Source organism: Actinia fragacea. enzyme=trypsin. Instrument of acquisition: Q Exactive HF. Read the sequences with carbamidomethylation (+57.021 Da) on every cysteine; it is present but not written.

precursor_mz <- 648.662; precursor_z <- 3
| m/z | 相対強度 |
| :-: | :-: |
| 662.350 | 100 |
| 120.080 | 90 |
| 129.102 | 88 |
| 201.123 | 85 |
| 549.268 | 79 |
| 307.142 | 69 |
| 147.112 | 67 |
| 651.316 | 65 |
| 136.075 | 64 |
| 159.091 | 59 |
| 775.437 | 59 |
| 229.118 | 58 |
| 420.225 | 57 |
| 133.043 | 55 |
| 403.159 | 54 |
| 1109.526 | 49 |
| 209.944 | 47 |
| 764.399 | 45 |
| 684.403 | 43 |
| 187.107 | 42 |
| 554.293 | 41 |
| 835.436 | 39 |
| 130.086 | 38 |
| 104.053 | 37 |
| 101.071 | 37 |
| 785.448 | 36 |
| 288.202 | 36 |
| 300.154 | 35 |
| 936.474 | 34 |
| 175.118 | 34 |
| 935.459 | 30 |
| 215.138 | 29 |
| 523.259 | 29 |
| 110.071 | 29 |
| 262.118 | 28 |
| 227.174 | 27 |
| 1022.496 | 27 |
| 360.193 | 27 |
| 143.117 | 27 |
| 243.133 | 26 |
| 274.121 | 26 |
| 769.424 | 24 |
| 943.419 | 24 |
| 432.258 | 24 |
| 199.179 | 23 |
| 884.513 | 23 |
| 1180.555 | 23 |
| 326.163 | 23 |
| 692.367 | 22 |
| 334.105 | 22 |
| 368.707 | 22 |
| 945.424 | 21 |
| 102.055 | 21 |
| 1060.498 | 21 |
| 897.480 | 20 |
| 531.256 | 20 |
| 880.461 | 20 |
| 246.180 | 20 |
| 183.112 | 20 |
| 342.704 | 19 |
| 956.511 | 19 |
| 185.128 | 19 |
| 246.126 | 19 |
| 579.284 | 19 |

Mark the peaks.
  147.112 y1
  307.142 y2
  420.225 y3
  549.268 y4
  662.350 y5
  775.437 y6
  935.459 y7
  1022.496 y8
  1109.526 y9
  1180.555 y10
  523.259 b5
  651.316 b6
  326.163 b6^2
  764.399 b7
  835.436 b8
  129.102 y1-H2O
  130.086 y1-NH3
  531.256 y4-H2O
  403.159 int. ELC
  101.071 imm Q
  102.055 imm E
  110.071 imm H
  133.043 imm C(cam)

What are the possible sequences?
{"GSHLQQLASSCLLELCK": "99%"}

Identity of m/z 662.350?
m/z: 662.350 | Ion: y5 | Description: the last 5 residues (LELCK), charge 1+